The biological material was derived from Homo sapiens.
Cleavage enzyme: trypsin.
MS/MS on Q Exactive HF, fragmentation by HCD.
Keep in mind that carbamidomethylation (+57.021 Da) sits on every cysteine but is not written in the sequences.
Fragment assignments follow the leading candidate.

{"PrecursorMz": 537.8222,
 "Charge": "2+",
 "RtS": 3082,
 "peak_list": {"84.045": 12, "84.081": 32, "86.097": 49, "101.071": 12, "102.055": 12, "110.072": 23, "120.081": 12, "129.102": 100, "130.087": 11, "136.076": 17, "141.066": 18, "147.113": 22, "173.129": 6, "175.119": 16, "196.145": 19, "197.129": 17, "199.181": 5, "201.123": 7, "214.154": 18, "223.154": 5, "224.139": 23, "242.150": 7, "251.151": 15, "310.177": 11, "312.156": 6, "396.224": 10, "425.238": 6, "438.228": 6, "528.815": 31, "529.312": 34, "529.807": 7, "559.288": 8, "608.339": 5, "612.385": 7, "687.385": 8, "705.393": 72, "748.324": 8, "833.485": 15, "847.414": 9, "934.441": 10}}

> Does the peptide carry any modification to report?
None.

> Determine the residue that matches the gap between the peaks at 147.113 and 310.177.
Gap: 163.064 | Match: tyrosine (Y) | Residue mass: 163.063

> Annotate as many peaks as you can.
147.113 y1, 310.177 y2, 608.339 y5, 705.393 y6, 833.485 y7, 242.150 b2, 129.102 y1-H2O, 130.087 y1-NH3, 224.139 b2-H2O, 101.071 a1, 214.154 a2, 528.815 prec-H2O^2, 396.224 internal-PGLQ, 559.288 internal-PGLQY, 84.045 Imm-Q-NH3, 84.081 Imm-K-NH3, 86.097 Imm-L/I, 136.076 Imm-Y, 529.312 prec-H2O^2 iso1

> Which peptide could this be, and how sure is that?
QLKPGLQYK
Probability: 99%

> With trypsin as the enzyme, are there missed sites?
Missed sites: 0.

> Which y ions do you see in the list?
y1, y2, y5, y6 and y7.

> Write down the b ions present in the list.
b2.